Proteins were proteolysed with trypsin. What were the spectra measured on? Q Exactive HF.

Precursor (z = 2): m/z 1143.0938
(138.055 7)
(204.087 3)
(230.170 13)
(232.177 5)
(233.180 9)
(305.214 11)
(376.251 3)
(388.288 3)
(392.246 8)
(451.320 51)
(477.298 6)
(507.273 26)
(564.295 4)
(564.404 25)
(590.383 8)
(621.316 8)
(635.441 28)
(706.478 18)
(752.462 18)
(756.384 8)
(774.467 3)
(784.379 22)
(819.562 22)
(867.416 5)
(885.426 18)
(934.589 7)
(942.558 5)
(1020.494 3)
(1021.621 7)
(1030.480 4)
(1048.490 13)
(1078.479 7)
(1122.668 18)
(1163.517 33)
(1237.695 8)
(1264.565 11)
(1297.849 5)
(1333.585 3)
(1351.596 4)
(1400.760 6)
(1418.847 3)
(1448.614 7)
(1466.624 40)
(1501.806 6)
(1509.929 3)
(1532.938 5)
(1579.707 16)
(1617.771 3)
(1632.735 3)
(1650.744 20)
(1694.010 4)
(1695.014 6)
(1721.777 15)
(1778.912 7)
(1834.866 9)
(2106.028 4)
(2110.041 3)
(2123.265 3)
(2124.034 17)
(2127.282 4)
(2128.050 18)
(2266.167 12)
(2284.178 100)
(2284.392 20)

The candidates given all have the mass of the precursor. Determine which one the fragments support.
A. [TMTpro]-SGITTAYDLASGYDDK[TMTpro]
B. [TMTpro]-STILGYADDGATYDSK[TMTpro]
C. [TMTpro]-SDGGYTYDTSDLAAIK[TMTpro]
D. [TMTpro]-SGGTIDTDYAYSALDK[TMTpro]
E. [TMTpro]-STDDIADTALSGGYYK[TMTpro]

[TMTpro]-SDGGYTYDTSDLAAIK[TMTpro], option C.

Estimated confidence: 0.99
Peak annotations: {"451.32": "y1", "1466.62": "b11", "1163.52": "b8", "635.44": "y3", "507.27": "b2", "564.40": "y2", "819.56": "y5", "784.38": "b5", "1650.74": "b13", "706.48": "y4", "885.43": "b6", "1122.67": "y8", "1579.71": "b12", "1721.78": "b14", "1048.49": "b7", "305.21": "whole tag", "1264.57": "b9", "1834.87": "b15", "756.38": "a5", "621.32": "b4", "1237.70": "y9", "392.25": "b1", "1021.62": "y7", "1778.91": "y14", "1448.61": "b11-18", "934.59": "y6", "1501.81": "y11", "1400.76": "y10", "867.42": "b6-18", "1351.60": "b10", "564.30": "b3", "1030.48": "b7-18", "1333.59": "b10-18", "1020.49": "a7", "1632.74": "b13-18"}